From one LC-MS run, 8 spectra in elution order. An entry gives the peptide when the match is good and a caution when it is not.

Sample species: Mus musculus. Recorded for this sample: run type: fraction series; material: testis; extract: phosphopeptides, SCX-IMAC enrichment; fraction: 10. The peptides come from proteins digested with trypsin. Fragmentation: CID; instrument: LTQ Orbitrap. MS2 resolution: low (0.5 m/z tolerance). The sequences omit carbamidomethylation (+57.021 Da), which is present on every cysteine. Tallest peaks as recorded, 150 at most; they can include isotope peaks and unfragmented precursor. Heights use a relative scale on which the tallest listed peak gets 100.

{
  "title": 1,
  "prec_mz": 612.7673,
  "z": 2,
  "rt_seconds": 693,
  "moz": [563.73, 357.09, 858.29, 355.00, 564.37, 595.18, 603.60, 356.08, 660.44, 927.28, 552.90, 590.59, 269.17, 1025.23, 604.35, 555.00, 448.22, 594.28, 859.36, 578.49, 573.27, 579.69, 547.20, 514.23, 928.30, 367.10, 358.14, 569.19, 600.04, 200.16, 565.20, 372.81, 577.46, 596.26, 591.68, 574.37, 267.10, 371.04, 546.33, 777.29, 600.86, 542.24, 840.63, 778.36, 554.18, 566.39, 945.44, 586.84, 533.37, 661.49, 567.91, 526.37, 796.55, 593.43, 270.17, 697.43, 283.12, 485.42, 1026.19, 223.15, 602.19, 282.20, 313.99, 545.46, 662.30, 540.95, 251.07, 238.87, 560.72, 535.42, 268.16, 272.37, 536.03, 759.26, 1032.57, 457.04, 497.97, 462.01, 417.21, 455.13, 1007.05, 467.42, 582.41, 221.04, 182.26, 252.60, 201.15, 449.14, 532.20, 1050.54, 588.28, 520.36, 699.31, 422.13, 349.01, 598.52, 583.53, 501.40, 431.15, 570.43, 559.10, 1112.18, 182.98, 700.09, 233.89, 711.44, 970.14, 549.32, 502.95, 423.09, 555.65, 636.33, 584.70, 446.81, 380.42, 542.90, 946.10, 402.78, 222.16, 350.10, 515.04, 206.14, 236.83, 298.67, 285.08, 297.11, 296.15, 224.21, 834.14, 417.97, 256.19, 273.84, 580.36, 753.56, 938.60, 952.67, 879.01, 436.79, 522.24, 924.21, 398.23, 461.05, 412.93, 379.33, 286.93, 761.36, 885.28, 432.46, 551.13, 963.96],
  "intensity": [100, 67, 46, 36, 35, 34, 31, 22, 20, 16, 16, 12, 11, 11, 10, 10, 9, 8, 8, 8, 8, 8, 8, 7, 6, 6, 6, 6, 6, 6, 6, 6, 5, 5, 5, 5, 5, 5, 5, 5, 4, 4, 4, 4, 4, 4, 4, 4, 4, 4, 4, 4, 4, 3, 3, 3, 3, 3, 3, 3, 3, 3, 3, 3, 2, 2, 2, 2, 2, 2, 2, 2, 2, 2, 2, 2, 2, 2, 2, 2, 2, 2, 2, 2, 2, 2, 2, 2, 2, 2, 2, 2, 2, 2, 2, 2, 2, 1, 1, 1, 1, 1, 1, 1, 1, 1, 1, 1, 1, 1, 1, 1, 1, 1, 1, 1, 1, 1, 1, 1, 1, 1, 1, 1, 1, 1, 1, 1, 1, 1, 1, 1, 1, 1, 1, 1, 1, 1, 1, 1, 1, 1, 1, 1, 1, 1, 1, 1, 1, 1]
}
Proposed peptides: {"AKS[Phospho]PTPDGSER": "confident"}
Mods: phosphorylation on S3; Calculated mass: 1223.5183 Da; Precursor mass error: +1.4 ppm
Ion assignments:
* 200.16 = b2
* 269.17 = b3-H3PO4
* 367.10 = b3
* 448.22 = y4
* 449.14 = y4 isotope
* 547.20 = b5-H2O
* 563.73 = precursor-H3PO4++
* 603.60 = precursor-H2O++
* 660.44 = y6
* 661.49 = y6 isotope
* 759.26 = b7-H2O
* 777.29 = b7
* 858.29 = y8
* 859.36 = y8 isotope
* 927.28 = y9-H3PO4
* 928.30 = y9-H3PO4 isotope
* 1025.23 = y9
* 1026.19 = y9 isotope

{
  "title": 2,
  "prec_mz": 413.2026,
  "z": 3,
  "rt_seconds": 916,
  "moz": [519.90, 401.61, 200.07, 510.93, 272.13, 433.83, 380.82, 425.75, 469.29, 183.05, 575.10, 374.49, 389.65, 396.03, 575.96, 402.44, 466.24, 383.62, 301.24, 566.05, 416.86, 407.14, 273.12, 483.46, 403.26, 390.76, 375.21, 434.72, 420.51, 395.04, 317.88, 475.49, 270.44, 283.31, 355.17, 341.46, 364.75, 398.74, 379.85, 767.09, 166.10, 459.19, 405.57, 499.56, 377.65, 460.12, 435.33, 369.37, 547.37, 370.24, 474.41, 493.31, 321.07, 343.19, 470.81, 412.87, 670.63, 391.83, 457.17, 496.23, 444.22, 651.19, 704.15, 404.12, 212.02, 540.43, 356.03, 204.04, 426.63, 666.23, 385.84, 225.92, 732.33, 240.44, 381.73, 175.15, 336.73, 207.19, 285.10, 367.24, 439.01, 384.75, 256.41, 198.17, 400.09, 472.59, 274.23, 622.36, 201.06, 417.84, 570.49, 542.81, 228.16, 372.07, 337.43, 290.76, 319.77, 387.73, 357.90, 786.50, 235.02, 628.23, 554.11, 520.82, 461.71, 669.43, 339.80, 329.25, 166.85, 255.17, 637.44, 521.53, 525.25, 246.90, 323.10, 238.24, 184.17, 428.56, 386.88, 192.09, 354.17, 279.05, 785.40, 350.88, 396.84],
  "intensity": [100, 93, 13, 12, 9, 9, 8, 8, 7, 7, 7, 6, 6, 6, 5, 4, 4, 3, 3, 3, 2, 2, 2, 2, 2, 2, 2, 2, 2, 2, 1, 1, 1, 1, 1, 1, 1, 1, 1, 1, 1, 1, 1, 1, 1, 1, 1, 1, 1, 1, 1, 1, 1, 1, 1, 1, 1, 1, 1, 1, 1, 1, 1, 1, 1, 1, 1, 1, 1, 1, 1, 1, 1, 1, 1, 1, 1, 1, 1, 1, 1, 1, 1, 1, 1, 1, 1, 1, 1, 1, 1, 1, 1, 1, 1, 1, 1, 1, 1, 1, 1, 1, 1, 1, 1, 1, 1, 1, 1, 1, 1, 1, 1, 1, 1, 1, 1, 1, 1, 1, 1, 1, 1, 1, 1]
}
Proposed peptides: {"AQTAPTKTS[Phospho]PR": "fairly confident", "AQTAPT[Phospho]KTSPR": "doubtful", "AQTAPTKT[Phospho]SPR": "doubtful"}
Mods: phosphorylation on S9; Calculated mass: 1236.5864 Da; Precursor mass error: -0.3 ppm
Ion assignments for the leading candidate:
* 183.05 = b2-NH3
* 200.07 = b2
* 272.13 = y2
* 301.24 = b3
* 380.82 = precursor-H3PO4+++
* 389.65 = y10+++
* 433.83 = y7++
* 510.93 = y9-H2O++
* 519.90 = y9++

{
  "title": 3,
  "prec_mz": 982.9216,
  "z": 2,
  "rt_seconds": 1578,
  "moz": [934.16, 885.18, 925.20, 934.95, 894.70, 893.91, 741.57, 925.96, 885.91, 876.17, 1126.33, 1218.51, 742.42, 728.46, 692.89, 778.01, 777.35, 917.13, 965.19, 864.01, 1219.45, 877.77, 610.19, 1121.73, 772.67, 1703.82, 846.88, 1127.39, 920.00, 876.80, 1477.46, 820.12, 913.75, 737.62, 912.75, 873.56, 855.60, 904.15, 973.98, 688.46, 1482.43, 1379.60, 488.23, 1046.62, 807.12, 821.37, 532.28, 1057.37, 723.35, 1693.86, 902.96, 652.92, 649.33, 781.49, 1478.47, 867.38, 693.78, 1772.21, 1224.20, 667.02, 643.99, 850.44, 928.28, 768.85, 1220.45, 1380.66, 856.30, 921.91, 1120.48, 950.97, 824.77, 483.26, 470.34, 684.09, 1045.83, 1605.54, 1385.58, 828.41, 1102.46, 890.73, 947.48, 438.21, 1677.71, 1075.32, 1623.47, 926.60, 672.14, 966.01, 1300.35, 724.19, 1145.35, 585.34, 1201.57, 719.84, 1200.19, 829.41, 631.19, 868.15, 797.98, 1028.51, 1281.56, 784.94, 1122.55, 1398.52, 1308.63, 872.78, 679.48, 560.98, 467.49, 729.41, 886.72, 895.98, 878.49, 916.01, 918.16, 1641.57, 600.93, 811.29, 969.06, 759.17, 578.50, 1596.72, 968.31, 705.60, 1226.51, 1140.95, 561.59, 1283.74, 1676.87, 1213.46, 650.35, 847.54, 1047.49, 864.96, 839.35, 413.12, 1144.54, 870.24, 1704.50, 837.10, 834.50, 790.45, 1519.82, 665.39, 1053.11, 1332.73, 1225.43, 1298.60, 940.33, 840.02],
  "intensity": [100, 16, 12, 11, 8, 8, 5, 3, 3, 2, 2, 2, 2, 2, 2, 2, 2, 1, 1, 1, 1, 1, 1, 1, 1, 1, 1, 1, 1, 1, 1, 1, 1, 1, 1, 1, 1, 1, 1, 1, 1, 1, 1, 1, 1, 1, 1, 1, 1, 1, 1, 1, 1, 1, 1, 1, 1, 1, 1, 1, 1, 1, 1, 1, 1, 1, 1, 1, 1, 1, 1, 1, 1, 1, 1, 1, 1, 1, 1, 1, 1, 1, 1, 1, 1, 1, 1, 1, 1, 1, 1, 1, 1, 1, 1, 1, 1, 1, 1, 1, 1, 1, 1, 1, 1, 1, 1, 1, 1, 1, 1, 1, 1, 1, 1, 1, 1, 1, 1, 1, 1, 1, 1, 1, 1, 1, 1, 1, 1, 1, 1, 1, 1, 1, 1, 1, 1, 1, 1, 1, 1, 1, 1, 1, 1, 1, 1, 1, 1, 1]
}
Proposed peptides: {"GGPAEAPS[Phospho]PRGS[Phospho]PRPESR": "leaning", "GGPAEAPS[Phospho]PRGSPRPES[Phospho]R": "doubtful"}
Ion assignments for the leading candidate:
* 741.57 = y6
* 742.42 = y6 isotope
* 934.16 = precursor-H3PO4++
* 1126.33 = b12-H3PO4
* 1127.39 = b12-H3PO4 isotope
* 1218.51 = y10
* 1219.45 = y10 isotope

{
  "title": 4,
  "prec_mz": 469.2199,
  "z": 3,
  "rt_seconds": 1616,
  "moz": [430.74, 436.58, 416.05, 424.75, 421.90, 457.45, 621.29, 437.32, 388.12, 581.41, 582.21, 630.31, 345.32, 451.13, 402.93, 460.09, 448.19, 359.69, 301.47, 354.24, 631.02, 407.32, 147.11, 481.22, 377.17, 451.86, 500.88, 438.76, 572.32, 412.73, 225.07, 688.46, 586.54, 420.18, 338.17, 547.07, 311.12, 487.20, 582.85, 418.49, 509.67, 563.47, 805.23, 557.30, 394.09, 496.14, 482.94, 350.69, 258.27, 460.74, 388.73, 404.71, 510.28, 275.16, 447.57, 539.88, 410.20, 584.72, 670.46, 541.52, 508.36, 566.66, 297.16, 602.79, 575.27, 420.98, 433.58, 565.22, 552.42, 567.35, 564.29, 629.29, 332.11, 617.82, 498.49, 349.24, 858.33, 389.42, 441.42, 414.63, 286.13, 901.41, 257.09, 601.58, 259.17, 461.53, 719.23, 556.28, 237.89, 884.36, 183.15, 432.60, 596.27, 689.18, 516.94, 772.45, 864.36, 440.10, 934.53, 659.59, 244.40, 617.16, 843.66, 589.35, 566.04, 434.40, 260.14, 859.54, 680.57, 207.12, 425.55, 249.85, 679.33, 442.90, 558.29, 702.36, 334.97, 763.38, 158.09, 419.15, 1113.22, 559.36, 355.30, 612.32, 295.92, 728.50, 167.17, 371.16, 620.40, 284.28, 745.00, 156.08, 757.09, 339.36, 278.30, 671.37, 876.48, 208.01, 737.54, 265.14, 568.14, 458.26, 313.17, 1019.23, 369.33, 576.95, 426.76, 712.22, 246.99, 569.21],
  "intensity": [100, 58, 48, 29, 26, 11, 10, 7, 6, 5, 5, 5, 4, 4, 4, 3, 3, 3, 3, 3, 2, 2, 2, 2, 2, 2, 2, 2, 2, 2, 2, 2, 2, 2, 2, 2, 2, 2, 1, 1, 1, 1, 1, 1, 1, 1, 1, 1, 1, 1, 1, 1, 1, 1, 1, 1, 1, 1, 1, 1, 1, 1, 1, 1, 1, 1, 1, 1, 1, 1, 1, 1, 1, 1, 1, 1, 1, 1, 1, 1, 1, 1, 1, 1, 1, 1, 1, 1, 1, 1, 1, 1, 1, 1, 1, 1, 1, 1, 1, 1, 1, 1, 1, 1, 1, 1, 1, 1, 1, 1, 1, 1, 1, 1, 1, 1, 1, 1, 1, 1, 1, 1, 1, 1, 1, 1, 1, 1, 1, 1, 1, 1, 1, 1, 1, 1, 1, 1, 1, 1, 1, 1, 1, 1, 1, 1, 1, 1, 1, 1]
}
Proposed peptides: {"SHATS[Phospho]PGSNVIQK": "leaning", "SHAT[Phospho]SPGSNVIQK": "doubtful", "S[Phospho]HATSPGSNVIQK": "doubtful"}
Ion assignments for the leading candidate:
* 147.11 = y1
* 301.47 = y5++
* 354.24 = b8-H3PO4++
* 359.69 = b7++
* 388.12 = y3
* 421.90 = y8++
* 436.58 = precursor-H3PO4+++
* 451.13 = b9-H2O++
* 460.09 = b9++
* 500.88 = b10-H2O++
* 581.41 = b12-H3PO4++
* 621.29 = b12-H2O++
* 630.31 = b12++

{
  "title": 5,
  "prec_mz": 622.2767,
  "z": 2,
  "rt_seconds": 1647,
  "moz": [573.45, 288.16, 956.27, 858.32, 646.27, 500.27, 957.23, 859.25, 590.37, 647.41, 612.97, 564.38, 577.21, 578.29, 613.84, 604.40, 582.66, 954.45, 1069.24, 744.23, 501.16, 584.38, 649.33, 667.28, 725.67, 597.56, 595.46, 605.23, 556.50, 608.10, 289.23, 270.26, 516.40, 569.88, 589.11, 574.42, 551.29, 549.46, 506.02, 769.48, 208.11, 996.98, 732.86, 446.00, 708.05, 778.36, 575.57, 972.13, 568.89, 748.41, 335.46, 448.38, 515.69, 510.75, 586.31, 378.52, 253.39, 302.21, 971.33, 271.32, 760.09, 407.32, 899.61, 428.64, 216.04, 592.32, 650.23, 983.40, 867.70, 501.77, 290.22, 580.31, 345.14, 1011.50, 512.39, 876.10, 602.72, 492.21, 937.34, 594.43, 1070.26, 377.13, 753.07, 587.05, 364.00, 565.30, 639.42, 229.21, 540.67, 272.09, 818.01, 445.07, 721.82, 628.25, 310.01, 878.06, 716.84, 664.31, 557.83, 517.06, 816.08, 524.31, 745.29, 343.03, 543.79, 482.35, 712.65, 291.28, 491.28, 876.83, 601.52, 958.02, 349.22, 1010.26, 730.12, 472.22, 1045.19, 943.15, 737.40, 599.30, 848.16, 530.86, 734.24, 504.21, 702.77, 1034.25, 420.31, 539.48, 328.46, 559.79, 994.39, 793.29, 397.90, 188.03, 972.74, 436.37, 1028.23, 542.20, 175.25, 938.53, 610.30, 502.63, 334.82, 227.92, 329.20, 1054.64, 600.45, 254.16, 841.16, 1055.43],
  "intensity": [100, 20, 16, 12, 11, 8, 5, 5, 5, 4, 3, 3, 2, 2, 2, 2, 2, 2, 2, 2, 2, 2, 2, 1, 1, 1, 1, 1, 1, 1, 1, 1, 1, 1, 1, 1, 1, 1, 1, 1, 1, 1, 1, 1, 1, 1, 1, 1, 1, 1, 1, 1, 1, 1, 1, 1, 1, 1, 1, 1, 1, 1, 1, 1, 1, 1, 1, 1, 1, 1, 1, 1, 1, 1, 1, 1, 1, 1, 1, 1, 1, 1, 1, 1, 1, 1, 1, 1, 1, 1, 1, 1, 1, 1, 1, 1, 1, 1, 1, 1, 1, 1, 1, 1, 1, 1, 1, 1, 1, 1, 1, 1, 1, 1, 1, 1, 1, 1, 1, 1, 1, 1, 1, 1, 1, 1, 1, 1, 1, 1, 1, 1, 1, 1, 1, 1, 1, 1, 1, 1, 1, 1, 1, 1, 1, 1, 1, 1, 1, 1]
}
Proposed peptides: {"YGRAES[Phospho]PDLR": "fairly confident"}
Mods: phosphorylation on S6; Calculated mass: 1242.5394 Da; Precursor mass error: -0.5 ppm
Ion assignments:
* 288.16 = y2
* 500.27 = y4
* 501.16 = y4 isotope
* 573.45 = precursor-H3PO4++
* 577.21 = b5
* 646.27 = b6-H3PO4
* 647.41 = b6-H3PO4 isotope
* 858.32 = b8-H3PO4
* 859.25 = b8-H3PO4 isotope
* 956.27 = b8
* 957.23 = b8 isotope

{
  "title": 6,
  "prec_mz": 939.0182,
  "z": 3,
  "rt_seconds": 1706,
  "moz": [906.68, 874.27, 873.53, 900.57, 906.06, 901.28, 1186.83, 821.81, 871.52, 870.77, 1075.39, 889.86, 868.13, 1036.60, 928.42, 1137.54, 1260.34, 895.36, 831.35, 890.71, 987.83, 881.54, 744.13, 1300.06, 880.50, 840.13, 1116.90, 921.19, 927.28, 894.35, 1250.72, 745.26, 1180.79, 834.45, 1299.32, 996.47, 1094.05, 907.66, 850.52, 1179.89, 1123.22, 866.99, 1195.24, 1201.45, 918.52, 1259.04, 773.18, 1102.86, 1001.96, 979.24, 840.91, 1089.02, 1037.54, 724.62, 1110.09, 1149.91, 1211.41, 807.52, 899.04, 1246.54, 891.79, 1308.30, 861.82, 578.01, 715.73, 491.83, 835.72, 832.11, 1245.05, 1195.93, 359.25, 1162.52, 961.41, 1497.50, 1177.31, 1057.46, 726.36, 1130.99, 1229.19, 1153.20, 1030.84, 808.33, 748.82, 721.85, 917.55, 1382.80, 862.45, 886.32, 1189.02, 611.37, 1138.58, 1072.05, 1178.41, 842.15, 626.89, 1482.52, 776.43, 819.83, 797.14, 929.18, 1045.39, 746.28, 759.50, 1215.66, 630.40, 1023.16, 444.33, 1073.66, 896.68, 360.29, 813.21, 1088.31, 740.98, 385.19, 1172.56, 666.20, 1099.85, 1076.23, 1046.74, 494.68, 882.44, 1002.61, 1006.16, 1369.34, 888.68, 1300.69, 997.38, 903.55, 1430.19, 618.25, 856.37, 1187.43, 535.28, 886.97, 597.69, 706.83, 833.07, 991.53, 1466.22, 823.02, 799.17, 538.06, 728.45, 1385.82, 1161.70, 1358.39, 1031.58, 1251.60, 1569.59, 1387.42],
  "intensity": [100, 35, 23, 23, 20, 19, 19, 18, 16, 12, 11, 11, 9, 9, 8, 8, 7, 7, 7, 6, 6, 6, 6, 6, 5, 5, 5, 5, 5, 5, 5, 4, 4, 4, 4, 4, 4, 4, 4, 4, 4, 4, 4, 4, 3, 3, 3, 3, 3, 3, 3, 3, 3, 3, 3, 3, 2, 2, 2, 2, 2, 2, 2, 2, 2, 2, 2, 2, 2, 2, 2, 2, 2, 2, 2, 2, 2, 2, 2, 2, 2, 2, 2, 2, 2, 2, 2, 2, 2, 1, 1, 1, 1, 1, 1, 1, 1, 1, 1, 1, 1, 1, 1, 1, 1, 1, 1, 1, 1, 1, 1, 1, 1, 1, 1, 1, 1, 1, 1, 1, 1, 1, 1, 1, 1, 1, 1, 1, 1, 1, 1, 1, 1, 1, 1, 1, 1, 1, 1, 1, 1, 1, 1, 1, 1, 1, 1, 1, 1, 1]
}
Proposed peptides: {"AQEDGQDSEDGPRGGS[Phospho]S[Phospho]EELHDSPR": "fairly confident"}
Mods: phosphorylation on S16 and phosphorylation on S17; Calculated mass: 2814.0403 Da; Precursor mass error: -2.7 ppm
Ion assignments:
* 715.73 = y12++
* 821.81 = y15-H3PO4++
* 831.35 = b8
* 868.13 = b17-H3PO4++
* 870.77 = y15++
* 906.68 = precursor-H3PO4+++
* 928.42 = y16++
* 1036.60 = y18++
* 1075.39 = b10
* 1076.23 = b10 isotope
* 1102.86 = b20++
* 1137.54 = y21-H3PO4++
* 1179.89 = b22-H3PO4++
* 1186.83 = y21++
* 1211.41 = b12-H2O

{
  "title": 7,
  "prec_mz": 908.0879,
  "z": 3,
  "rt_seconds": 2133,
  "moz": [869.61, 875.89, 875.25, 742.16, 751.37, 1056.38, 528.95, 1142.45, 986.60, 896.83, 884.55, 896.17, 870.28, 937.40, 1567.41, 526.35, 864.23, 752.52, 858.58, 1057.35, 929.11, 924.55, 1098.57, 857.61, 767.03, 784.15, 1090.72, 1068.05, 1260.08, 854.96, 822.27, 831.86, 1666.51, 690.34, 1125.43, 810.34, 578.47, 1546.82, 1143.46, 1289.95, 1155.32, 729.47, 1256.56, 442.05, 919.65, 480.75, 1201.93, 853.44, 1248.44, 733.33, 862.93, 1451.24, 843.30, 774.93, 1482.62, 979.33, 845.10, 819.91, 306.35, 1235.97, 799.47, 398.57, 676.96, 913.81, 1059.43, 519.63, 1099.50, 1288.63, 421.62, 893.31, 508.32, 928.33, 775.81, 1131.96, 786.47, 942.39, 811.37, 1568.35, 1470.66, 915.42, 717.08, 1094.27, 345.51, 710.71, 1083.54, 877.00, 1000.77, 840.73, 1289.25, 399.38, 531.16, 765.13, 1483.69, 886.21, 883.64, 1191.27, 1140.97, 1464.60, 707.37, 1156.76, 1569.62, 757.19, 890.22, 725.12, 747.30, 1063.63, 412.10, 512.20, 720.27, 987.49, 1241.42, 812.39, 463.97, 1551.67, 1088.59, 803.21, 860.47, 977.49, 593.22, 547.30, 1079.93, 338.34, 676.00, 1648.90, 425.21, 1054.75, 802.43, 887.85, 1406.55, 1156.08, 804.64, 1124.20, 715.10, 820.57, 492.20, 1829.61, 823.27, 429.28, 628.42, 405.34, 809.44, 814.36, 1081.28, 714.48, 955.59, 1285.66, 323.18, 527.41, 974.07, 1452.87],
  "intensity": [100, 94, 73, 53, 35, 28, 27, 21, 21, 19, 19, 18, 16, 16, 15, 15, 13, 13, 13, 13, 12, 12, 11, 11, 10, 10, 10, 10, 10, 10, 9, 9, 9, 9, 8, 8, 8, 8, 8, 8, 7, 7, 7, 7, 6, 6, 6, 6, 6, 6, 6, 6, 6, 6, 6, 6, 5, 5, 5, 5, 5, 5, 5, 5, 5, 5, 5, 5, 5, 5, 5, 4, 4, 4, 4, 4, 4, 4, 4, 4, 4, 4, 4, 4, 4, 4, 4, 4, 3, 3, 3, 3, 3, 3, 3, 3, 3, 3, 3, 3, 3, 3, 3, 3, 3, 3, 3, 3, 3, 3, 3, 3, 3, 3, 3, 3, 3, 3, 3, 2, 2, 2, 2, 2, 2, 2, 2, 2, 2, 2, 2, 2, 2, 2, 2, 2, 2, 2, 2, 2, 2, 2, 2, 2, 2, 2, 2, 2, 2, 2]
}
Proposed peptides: {"PNDDTFGKPST[Phospho]PTEVPHAPGAPPQGK": "leaning", "PNDDTFGKPS[Phospho]TPTEVPHAPGAPPQGK": "doubtful"}
Ion assignments for the leading candidate:
* 442.05 = b4
* 526.35 = y5
* 527.41 = y5 isotope
* 528.95 = y11++
* 578.47 = y12++ or y17-H2O+++
* 690.34 = b6 or b19+++
* 742.16 = y15++
* 747.30 = b7
* 751.37 = y8
* 752.52 = y8 isotope
* 784.15 = b14++
* 822.27 = y9
* 823.27 = y9 isotope
* 924.55 = y18++
* 937.40 = b18-H3PO4++
* 986.60 = b18++
* 1056.38 = y11
* 1057.35 = y11 isotope
* 1059.43 = b10
* 1090.72 = y21++
* 1098.57 = b22-H3PO4++
* 1140.97 = y22++
* 1142.45 = b11-H3PO4
* 1143.46 = b11-H3PO4 isotope
* 1260.08 = b24++
* 1482.62 = y15
* 1483.69 = y15 isotope
* 1567.41 = b14
* 1568.35 = b14 isotope
* 1666.51 = b15

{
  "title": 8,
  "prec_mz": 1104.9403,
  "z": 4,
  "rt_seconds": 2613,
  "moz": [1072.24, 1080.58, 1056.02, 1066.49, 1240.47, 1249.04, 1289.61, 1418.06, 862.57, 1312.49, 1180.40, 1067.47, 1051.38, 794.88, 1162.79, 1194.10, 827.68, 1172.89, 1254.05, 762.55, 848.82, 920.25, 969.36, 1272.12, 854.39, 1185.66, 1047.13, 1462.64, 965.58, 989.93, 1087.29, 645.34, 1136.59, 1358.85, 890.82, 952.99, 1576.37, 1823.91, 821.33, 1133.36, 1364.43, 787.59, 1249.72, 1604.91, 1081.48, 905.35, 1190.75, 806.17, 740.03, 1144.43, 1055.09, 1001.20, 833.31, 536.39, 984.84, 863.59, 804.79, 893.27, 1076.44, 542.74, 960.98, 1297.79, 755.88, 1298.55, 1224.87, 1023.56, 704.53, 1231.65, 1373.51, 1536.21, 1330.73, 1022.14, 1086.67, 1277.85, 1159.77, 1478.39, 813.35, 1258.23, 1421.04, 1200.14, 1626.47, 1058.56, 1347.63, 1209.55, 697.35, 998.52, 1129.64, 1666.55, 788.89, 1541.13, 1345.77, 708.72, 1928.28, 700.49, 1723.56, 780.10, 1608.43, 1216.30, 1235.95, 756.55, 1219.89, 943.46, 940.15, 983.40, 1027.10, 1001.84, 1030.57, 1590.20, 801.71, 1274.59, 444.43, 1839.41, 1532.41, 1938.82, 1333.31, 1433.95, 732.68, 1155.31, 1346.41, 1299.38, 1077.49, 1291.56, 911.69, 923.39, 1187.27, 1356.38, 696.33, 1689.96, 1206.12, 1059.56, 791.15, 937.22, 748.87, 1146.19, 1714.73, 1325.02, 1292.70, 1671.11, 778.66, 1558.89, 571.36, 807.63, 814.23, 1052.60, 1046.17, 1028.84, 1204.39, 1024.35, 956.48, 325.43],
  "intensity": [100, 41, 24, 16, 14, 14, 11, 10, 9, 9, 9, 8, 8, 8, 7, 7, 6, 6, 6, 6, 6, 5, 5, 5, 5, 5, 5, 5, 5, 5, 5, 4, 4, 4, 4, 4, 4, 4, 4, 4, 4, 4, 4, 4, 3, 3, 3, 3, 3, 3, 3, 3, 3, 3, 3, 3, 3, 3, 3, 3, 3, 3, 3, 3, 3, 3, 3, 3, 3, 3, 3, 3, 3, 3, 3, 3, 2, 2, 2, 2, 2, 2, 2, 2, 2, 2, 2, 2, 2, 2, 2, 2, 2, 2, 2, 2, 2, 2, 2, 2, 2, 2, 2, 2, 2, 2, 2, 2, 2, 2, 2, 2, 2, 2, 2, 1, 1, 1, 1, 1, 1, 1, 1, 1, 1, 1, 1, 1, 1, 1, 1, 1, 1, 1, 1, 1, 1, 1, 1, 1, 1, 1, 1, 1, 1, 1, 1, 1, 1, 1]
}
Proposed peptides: {"S[Phospho]QLDDHPESDEENFVDVGDDS[Phospho]DDEKFTDADKGTATDAVK": "doubtful", "SQLDDHPES[Phospho]DEENFVDVGDDS[Phospho]DDEKFTDADKGTATDAVK": "doubtful", "S[Phospho]QLDDHPESDEENFVDVGDDSDDEKFT[Phospho]DADKGTATDAVK": "doubtful", "SQLDDHPES[Phospho]DEENFVDVGDDSDDEKFT[Phospho]DADKGTATDAVK": "doubtful"}
Ion assignments for the leading candidate:
* 740.03 = b13-H3PO4++
* 762.55 = y8
* 813.35 = b14-H3PO4++
* 862.57 = b14++
* 1056.02 = b19-H3PO4++ or y20-H3PO4++
* 1058.56 = y11-H2O
* 1059.56 = y11-H2O isotope
* 1072.24 = y29+++ or b9-NH3
* 1080.58 = precursor-H3PO4++++
* 1240.47 = y23++
* 1249.04 = y24-H3PO4++
* 1347.63 = y25++
* 1364.43 = b12-H3PO4
* 1462.64 = b12